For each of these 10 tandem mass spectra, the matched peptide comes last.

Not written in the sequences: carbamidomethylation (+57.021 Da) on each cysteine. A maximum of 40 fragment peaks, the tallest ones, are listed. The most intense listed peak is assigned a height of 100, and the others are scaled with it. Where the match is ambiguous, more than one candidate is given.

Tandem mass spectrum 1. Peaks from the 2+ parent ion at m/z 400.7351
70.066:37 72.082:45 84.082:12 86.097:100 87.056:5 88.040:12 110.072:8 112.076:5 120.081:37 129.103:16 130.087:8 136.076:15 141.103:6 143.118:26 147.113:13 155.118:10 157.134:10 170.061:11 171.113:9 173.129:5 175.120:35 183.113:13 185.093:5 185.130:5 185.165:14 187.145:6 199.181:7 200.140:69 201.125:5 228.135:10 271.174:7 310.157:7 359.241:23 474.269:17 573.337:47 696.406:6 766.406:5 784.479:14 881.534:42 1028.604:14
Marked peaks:
| m/z | ion |
|---|---|
| 175.120 | y1 |
| 359.241 | y3 |
| 474.269 | y4 |
| 573.337 | y5 |
| 228.135 | b2 |
| 271.174 | y2-NH3 |
| 87.056 | a1 |
| 200.140 | a2 |
| 157.134 | internal-AL-CO |
| 185.130 | internal-AL |
| 72.082 | imm(V) |
| 86.097 | imm(L/I) |
| 88.040 | imm(D) |
Likeliest peptide: NIVDALR [high, 90%]
Theoretical neutral mass: 799.4552 Da | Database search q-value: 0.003 | Species: Sordaria macrospora | Stretches of unproven order: N1-I2, A5-L6

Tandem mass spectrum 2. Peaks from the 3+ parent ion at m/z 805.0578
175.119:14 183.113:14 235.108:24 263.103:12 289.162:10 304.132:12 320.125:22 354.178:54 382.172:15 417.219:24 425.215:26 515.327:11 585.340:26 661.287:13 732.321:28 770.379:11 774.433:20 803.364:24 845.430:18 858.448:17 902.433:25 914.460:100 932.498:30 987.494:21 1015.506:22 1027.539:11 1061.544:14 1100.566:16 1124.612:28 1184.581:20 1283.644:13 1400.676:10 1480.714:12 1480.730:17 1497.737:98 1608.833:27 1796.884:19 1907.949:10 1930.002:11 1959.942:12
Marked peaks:
| m/z | ion |
|---|---|
| 175.119 | y1 |
| 289.162 | y2 |
| 515.327 | y4 |
| 774.433 | y6 |
| 932.498 | y8 |
| 1480.714 | y14 |
| 1061.544 | b11 |
| 987.494 | b10-NH3 |
| 1100.566 | b12-H2O |
Likeliest peptide: NSPLAVDHVAGGSFESAMQLLNR [high, 90%]
Theoretical neutral mass: 2412.1856 Da | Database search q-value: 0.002 | Species: Sordaria macrospora | Stretches of unproven order: N1-V9, A10-G11, G12-E15, S16-A17, M18-Q19

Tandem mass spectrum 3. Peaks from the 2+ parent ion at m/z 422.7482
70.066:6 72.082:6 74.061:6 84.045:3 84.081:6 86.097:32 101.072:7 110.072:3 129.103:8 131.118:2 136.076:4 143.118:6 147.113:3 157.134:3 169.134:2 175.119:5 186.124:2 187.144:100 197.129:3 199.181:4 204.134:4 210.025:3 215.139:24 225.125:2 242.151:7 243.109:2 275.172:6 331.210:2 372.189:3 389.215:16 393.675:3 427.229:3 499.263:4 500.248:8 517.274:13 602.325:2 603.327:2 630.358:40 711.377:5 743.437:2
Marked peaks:
| m/z | ion |
|---|---|
| 147.113 | y1 |
| 204.134 | y2 |
| 275.172 | y3 |
| 389.215 | y4 |
| 517.274 | y5 |
| 630.358 | y6 |
| 743.437 | y7 |
| 215.139 | b2 |
| 129.103 | y1-H2O |
| 186.124 | y2-H2O |
| 372.189 | y4-NH3 |
| 500.248 | y5-NH3 |
| 197.129 | b2-H2O |
| 74.061 | a1 |
| 187.144 | a2 |
| 242.151 | internal-IQ |
| 243.109 | internal-QN |
| 427.229 | internal-IQNA |
| 84.045 | imm(Q-NH3) |
| 84.081 | imm(K-NH3) |
| 86.097 | imm(L/I) |
| 101.072 | imm(Q) |
Likeliest peptide: TLIQNAGK [very high, 99%]
Theoretical neutral mass: 843.4814 Da | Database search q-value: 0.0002 | Species: Sordaria macrospora | Stretches of unproven order: none

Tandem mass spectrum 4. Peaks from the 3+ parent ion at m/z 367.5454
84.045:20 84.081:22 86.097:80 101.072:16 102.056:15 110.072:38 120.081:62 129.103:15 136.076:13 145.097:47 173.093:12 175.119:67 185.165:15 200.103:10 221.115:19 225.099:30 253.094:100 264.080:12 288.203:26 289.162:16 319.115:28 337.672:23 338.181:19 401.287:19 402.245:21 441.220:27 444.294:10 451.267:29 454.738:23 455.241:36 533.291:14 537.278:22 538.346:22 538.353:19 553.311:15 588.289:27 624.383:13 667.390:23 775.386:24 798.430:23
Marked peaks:
| m/z | ion |
|---|---|
| 175.119 | y1 |
| 537.278 | y4 |
| 337.672 | y5++ |
| 775.386 | y6 |
| 455.241 | b8-NH3++ |
| 185.165 | a2 |
| 84.045 | imm(Q-NH3) |
| 86.097 | imm(L/I) |
| 101.072 | imm(Q) |
| 110.072 | imm(H) |
| 120.081 | imm(F) |
Likeliest peptide: VLLTHFSQR [very high, 98%]
Theoretical neutral mass: 1099.6138 Da | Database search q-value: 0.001 | Species: Sordaria macrospora | Stretches of unproven order: V1-L3, F6-Q8

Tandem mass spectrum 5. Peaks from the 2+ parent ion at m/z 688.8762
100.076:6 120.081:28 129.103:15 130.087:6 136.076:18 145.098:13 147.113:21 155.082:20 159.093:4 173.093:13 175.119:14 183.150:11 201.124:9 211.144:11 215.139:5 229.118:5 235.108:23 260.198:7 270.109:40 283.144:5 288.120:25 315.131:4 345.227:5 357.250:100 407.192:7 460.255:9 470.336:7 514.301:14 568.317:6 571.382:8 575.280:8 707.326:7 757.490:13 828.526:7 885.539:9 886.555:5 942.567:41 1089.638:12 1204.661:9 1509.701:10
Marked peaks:
| m/z | ion |
|---|---|
| 147.113 | y1 |
| 260.198 | y2 |
| 357.250 | y3 |
| 470.336 | y4 |
| 571.382 | y5 |
| 757.490 | y7 |
| 828.526 | y8 |
| 885.539 | y9 |
| 942.567 | y10 |
| 1089.638 | y11 |
| 1204.661 | y12 |
| 173.093 | b2 |
| 288.120 | b3 |
| 129.103 | y1-H2O |
| 130.087 | y1-NH3 |
| 155.082 | b2-H2O |
| 270.109 | b3-H2O |
| 145.098 | a2 |
| 183.150 | internal-IP-CO |
| 201.124 | internal-VT |
| 211.144 | internal-IP |
| 215.139 | internal-TI |
| 120.081 | imm(F) |
Likeliest peptide: ATDFGGASVTIPLK [very high, 99%]
Theoretical neutral mass: 1375.7347 Da | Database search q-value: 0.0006 | Species: Sordaria macrospora | Stretches of unproven order: A1-T2, S8-V9

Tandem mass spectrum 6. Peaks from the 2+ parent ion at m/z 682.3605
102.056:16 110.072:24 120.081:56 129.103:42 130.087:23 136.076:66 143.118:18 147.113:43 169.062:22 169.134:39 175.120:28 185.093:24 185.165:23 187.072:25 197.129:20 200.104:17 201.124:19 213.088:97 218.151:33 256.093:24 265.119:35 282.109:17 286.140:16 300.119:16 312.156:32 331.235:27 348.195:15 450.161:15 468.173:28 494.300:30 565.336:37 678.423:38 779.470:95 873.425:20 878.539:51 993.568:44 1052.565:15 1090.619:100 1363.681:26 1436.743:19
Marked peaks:
| m/z | ion |
|---|---|
| 147.113 | y1 |
| 218.151 | y2 |
| 331.235 | y3 |
| 494.300 | y4 |
| 565.336 | y5 |
| 678.423 | y6 |
| 779.470 | y7 |
| 878.539 | y8 |
| 993.568 | y9 |
| 1090.619 | y10 |
| 187.072 | b2 |
| 129.103 | y1-H2O |
| 130.087 | y1-NH3 |
| 201.124 | y2-NH3 |
| 169.062 | b2-H2O |
| 256.093 | b3-H2O |
| 468.173 | b5-H2O |
| 102.056 | a1 |
| 185.093 | internal-SP |
| 213.088 | internal-PD |
| 282.109 | internal-SPD-H2O |
| 300.119 | internal-SPD |
| 312.156 | internal-PDV |
| 348.195 | internal-LAY |
| 136.076 | imm(Y) |
Likeliest peptide: EGSPDVTLAYLAK [very high, 99%]
Theoretical neutral mass: 1362.7031 Da | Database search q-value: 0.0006 | Species: Sordaria macrospora | Stretches of unproven order: E1-G2

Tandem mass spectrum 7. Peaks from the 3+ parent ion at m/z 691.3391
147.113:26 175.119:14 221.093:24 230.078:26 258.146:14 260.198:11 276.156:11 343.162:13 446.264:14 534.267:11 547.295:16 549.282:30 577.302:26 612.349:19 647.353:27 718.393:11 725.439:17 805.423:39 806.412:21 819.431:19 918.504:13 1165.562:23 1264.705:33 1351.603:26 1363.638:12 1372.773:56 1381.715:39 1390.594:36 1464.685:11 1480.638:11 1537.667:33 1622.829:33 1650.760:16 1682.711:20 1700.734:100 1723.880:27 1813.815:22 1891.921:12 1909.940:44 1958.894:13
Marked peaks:
| m/z | ion |
|---|---|
| 147.113 | y1 |
| 276.156 | y2 |
| 446.264 | y4 |
| 577.302 | y5 |
| 819.431 | y7 |
| 1958.894 | y18 |
| 258.146 | y2-H2O |
Likeliest peptide: LGPFQHANSDGEEIMAVEK [high, 90%]
Theoretical neutral mass: 2070.9681 Da | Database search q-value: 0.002 | Species: Sordaria macrospora | Stretches of unproven order: G2-E12, E13-I14, A16-V17

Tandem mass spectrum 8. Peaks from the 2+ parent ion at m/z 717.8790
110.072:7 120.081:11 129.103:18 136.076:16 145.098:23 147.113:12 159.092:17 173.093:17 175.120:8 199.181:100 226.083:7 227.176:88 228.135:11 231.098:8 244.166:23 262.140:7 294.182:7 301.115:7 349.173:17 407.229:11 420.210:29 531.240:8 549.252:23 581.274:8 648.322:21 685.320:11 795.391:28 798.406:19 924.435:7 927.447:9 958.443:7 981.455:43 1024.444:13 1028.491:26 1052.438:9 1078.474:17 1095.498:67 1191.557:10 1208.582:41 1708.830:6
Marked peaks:
| m/z | ion |
|---|---|
| 147.113 | y1 |
| 262.140 | y2 |
| 349.173 | y3 |
| 420.210 | y4 |
| 549.252 | y5 |
| 648.322 | y6 |
| 795.391 | y7 |
| 924.435 | y8 |
| 981.455 | y9 |
| 1095.498 | y10 |
| 1208.582 | y11 |
| 227.176 | b2 |
| 129.103 | y1-H2O |
| 531.240 | y5-H2O |
| 1078.474 | y10-NH3 |
| 1191.557 | y11-NH3 |
| 199.181 | a2 |
| 228.135 | internal-IN |
| 301.115 | internal-NGE |
| 120.081 | imm(F) |
Likeliest peptide: LLINGEFVEASDK [very high, 99%]
Theoretical neutral mass: 1433.7402 Da | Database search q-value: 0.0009 | Species: Sordaria macrospora | Stretches of unproven order: none

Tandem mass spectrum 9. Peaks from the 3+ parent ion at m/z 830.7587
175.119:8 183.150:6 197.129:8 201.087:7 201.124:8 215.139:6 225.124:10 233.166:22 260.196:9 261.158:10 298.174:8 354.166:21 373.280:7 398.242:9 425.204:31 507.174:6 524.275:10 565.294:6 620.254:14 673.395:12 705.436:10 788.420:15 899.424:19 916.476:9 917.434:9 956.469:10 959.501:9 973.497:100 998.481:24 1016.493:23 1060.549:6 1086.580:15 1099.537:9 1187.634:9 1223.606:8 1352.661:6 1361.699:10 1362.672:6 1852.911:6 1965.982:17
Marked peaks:
| m/z | ion |
|---|---|
| 260.196 | y2 |
| 373.280 | y3 |
| 673.395 | y6 |
| 788.420 | y7 |
| 916.476 | y8 |
| 973.497 | y9 |
| 1086.580 | y10 |
| 1187.634 | y11 |
| 1361.699 | y13 |
| 261.158 | b2 |
| 620.254 | b5 |
| 917.434 | b8 |
| 1016.493 | b9 |
| 956.469 | y9-NH3 |
| 899.424 | b8-H2O |
| 998.481 | b9-H2O |
| 233.166 | a2 |
| 197.129 | internal-TI-H2O |
| 201.124 | internal-LS |
| 215.139 | internal-TI |
| 507.174 | internal-FDDE |
Likeliest peptide: IFDDEPLSVLSSTIGQDNGEILK [very high, 99%]
Theoretical neutral mass: 2489.2537 Da | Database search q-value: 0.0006 | Species: Sordaria macrospora | Stretches of unproven order: I1-F2, D3-E5, P6-S8, N18-E20, L22-K23

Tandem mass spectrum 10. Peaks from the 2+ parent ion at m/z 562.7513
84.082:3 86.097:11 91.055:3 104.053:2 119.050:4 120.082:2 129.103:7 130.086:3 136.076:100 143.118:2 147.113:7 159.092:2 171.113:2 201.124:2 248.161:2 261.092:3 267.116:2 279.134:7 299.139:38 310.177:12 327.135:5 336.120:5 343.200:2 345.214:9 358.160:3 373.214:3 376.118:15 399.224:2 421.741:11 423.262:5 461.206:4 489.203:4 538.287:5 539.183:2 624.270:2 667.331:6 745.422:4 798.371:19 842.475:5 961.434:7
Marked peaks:
| m/z | ion |
|---|---|
| 147.113 | y1 |
| 310.177 | y2 |
| 423.262 | y3 |
| 538.287 | y4 |
| 667.331 | y5 |
| 798.371 | y6 |
| 961.434 | y7 |
| 327.135 | b2 |
| 129.103 | y1-H2O |
| 130.086 | y1-NH3 |
| 299.139 | a2 |
| 261.092 | internal-ME |
| 358.160 | internal-EDL |
| 376.118 | internal-MED |
| 489.203 | internal-MEDL |
| 539.183 | internal-YMED |
| 84.082 | imm(K-NH3) |
| 86.097 | imm(L/I) |
| 104.053 | imm(M) |
| 136.076 | imm(Y) |
Likeliest peptide: YYMEDLYK [very high, 99%]
Theoretical neutral mass: 1123.4896 Da | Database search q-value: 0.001 | Species: Sordaria macrospora | Stretches of unproven order: none

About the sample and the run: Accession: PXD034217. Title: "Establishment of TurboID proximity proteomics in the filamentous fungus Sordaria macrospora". The material is from Sordaria macrospora. The protease here was trypsin. Spectra were acquired on Q Exactive HF. Where isotope peaks gave a fragment's charge, it was converted to its singly charged m/z.